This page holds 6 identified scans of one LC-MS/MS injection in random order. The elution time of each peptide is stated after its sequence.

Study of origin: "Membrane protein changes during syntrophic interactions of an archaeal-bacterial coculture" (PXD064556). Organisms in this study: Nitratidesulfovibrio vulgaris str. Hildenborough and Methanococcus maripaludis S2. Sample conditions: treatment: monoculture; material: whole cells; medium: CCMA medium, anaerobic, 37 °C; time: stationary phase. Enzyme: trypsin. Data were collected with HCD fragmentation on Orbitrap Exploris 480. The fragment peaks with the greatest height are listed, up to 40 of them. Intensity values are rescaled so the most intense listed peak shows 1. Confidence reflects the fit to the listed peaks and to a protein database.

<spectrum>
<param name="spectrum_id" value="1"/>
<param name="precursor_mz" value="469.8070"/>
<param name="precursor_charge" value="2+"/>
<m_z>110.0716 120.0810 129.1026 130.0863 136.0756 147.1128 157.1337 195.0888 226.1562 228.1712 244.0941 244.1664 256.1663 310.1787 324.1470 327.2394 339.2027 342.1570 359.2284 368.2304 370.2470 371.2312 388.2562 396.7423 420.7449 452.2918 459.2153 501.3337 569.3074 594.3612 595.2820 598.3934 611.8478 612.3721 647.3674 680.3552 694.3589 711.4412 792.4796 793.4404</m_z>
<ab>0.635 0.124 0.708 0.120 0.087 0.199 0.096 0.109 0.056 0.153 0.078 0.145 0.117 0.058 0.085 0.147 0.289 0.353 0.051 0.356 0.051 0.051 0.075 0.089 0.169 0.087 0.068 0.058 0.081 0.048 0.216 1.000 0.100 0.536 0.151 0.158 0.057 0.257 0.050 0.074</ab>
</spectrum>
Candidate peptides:
#1 VKVPGLTPK [99%]
Fragment matches:
y1-H2O: 129.1026
y1-NH3: 130.0863
y1: 147.1128
y2-H2O: 226.1562
b2: 228.1712
y2: 244.1664
b3: 327.2394
y6-H2O: 594.3612
y6: 612.3721
y7: 711.4412
Apparently also in the isolation window: FGHPLQIK (2+, m/z 470.28): b3 342.1570, y3 388.2562, y5 598.3934, b6 680.3552, y7 792.4796, b7 793.4404
tR = 15.3 min

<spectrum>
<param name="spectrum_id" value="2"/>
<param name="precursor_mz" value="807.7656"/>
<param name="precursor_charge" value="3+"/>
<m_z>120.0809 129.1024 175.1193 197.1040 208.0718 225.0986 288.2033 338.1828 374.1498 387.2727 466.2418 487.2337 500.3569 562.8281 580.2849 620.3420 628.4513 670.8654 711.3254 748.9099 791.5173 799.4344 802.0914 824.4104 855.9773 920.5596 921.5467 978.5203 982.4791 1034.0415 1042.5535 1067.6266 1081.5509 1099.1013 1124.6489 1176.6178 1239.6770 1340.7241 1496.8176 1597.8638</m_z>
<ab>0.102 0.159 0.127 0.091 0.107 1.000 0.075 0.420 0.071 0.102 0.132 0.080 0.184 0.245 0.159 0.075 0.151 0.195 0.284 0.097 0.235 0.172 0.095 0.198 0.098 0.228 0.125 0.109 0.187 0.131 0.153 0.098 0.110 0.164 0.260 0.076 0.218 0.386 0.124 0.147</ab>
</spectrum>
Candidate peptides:
#1 SHIQNMITGVTDGFEYKLVIR [99%]
Fragment matches:
F immonium: 120.0809
y1: 175.1193
a2: 197.1040
b2: 225.0986
y2: 288.2033
b3: 338.1828
int. QNM: 374.1498
y3: 387.2727
b4: 466.2418
int. IQNM: 487.2337
y4: 500.3569
y9++: 562.8281
b5: 580.2849
y10++: 620.3420
y5: 628.4513
y11++: 670.8654
b6: 711.3254
y13++: 748.9099
y6: 791.5173
y14++: 799.4344
parent-NH3+++: 802.0914
b7: 824.4104
y15++: 855.9773
y7: 920.5596
y17++: 978.5203
b9: 982.4791
y18-NH3++: 1034.0415
y18++: 1042.5535
y8: 1067.6266
b10: 1081.5509
y9: 1124.6489
y10: 1239.6770
y11: 1340.7241
y13: 1496.8176
y14: 1597.8638
tR = 36.8 min

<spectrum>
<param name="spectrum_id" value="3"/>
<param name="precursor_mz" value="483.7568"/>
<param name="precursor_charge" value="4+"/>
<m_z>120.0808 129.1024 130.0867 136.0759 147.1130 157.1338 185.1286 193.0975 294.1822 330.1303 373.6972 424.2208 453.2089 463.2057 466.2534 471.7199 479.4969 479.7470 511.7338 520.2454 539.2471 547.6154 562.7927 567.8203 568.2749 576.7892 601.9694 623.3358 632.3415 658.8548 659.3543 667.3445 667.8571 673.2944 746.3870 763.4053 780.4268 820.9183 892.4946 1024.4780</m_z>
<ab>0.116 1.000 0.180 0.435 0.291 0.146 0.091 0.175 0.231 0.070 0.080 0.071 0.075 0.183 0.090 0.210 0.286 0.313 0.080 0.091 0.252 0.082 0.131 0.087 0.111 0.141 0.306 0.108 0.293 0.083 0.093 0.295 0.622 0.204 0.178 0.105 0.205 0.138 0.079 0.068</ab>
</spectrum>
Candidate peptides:
#1 KYDESRYPILKDNYK [99%]
Fragment matches:
y1-H2O: 129.1024
y1-NH3: 130.0867
Y immonium: 136.0759
y1: 147.1130
y3: 424.2208
b7-NH3++: 463.2057
y11+++: 466.2534
b7++: 471.7199
parent-NH3++++: 479.4969
parent-NH3++++ M+1: 479.7470
b8-NH3++: 511.7338
b8++: 520.2454
y4: 539.2471
y13+++: 547.6154
b9-NH3++: 568.2749
b9++: 576.7892
y14+++: 601.9694
y5: 667.3445
y12++: 763.4053
y6: 780.4268
y13++: 820.9183
tR = 16.7 min

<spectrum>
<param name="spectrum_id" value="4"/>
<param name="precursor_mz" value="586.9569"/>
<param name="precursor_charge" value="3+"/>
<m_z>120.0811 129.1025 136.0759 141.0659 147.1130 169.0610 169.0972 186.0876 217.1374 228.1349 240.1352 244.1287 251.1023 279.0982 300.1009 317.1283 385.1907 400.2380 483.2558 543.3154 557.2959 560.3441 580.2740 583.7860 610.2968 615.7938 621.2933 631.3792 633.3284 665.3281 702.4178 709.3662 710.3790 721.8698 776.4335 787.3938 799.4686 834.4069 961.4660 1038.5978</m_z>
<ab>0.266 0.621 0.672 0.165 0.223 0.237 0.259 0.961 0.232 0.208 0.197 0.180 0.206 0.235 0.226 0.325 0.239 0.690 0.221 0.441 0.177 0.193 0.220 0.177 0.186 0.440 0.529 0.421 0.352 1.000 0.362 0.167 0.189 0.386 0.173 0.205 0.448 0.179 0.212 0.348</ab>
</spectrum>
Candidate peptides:
#1 ANMIVASTHNVPTM(ox)EK [99%]
Fragment matches:
y1-H2O: 129.1025
y1: 147.1130
b2-NH3: 169.0610
b2: 186.0876
b3-NH3: 300.1009
b3: 317.1283
y5-CH4SO: 557.2959
y10++: 580.2740
y11++: 615.7938
y5: 621.2933
y12-CH4SO++: 633.3284
y12++: 665.3281
y13++: 721.8698
y14++: 787.3938
y7: 834.4069
tR = 16.3 min

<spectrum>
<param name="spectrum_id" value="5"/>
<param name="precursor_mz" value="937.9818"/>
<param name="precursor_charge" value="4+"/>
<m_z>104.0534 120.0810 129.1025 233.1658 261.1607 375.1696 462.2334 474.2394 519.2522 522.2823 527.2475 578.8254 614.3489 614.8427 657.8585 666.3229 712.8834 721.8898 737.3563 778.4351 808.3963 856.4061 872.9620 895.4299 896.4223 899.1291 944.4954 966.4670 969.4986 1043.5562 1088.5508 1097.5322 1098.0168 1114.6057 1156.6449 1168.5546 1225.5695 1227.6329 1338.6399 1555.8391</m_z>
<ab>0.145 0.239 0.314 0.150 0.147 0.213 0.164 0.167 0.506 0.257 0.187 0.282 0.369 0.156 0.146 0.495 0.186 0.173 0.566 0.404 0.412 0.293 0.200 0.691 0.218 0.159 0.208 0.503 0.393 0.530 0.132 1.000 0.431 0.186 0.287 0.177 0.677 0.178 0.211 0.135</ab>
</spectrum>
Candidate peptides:
#1 GSMVVGKDGLVIASQIPSNLDSELIGAMASAAFGSAER [99%]
Fragment matches:
M immonium: 104.0534
F immonium: 120.0810
b4: 375.1696
y4: 462.2334
b5: 474.2394
y5: 519.2522
b11++: 522.2823
int. PSNLD: 527.2475
b12++: 578.8254
b13++: 614.3489
b14++: 657.8585
y6: 666.3229
b15-H2O++: 712.8834
b15++: 721.8898
y7: 737.3563
b16++: 778.4351
y8: 808.3963
y9: 895.4299
b10: 944.4954
y10: 966.4670
b11: 1043.5562
y22++: 1097.5322
b12: 1156.6449
y12: 1168.5546
y13: 1225.5695
y14: 1338.6399
b16: 1555.8391
tR = 53.1 min

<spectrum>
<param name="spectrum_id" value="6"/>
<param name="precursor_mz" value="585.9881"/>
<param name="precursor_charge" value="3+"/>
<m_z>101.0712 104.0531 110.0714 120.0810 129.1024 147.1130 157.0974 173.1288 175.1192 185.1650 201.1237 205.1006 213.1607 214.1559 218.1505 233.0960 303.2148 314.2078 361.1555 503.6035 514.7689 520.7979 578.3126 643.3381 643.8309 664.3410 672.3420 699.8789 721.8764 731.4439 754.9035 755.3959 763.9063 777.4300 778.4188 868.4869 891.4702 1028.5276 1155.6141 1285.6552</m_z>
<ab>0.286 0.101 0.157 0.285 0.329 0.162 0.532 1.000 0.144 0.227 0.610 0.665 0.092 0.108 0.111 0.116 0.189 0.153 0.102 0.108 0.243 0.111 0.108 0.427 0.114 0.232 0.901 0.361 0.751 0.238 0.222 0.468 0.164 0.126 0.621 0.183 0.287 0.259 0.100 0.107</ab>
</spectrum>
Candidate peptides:
#1 TVIVGMDTAHSVLEKR [99%]
Fragment matches:
M immonium: 104.0531
H immonium: 110.0714
int. VG-CO: 129.1024
int. VG: 157.0974
a2: 173.1288
y1: 175.1192
int. VI-CO: 185.1650
b2: 201.1237
int. VI: 213.1607
y2: 303.2148
b3: 314.2078
y9++: 520.7979
y10++: 578.3126
y11++: 643.8309
y12++: 672.3420
y13++: 721.8764
y6: 731.4439
y14++: 778.4188
y10: 1155.6141
tR = 24.5 min